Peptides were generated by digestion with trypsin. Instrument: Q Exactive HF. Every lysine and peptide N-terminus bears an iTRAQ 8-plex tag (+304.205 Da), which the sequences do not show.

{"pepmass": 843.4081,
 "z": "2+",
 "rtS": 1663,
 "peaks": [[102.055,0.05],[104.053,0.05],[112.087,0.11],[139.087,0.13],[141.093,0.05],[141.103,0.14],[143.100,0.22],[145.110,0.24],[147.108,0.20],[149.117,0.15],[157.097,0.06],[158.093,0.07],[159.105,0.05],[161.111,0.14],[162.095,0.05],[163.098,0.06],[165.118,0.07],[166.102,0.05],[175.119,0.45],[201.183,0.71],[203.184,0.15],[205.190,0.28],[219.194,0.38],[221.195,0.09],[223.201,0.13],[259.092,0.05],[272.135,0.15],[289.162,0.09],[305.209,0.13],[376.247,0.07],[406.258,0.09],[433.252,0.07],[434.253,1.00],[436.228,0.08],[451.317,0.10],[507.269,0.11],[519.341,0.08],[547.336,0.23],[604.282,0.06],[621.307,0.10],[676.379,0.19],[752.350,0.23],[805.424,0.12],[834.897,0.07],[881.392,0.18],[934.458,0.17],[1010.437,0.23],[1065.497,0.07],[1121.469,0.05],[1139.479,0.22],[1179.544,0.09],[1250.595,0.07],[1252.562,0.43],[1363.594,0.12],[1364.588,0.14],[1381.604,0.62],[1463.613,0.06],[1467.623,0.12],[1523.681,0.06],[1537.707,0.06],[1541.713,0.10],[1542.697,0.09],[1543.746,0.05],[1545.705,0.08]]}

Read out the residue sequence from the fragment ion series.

The precursor is at m/z 843.4081, its charge is 2+, and its neutral mass is 1684.802 Da.

y ladder as read from the C-terminus, with water plus a proton (19.018) as the base:
y1 175.119: +156.101 = R
y2 289.162: +114.043 = N
y3 436.228: +147.066 = F
y4 507.269: +71.041 = A
y5 621.307: +114.038 = N
y6 752.350: +131.043 = M
y7 881.392: +129.042 = E
y8 1010.437: +129.045 = E
y9 1139.479: +129.042 = E
y10 1252.562: +113.083 = L/I
From the end of the y ladder to the whole peptide (MH+): 433.25 = E with the terminal +304.21

b ladder, read from the N-terminal end, beginning with a proton (1.007):
b1 434.253: +433.246 = E with the terminal +304.21
b2 547.336: +113.083 = L/I
b3 676.379: +129.043 = E
b4 805.424: +129.045 = E
b5 934.458: +129.034 = E
b6 1065.497: +131.039 = M
b7 1179.544: +114.047 = N
b8 1250.595: +71.051 = A
Mass difference, last b ion to MH+ minus H2O: 417.20 = an unassigned stretch

The sequence assigned to this spectrum is ELEEEMNAFNR, and its computed mass is 1684.803 Da. The steps do not tell L from I, so the letters chosen there are not shown by the ladders.

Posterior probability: 0.99
Marked peaks: 434.253 -> b1 | 175.119 -> y1 | 1252.562 -> y10 | 547.336 -> b2 | 752.350 -> y6 | 1010.437 -> y8 | 1139.479 -> y9 | 676.379 -> b3 | 881.392 -> y7 | 934.458 -> b5 | 272.135 -> y2-17 | 805.424 -> b4 | 507.269 -> y4 | 112.087 -> R-17 immonium | 621.307 -> y5 | 406.258 -> a1 | 1179.544 -> b7 | 289.162 -> y2 | 436.228 -> y3 | 519.341 -> a2 | 1250.595 -> b8 | 158.093 -> y1-17 | 1065.497 -> b6 | 834.897 -> parent-17^2 | 604.282 -> y5-17 | 102.055 -> E immonium | 259.092 -> int. EE | 1121.469 -> y9-18 | 104.053 -> M immonium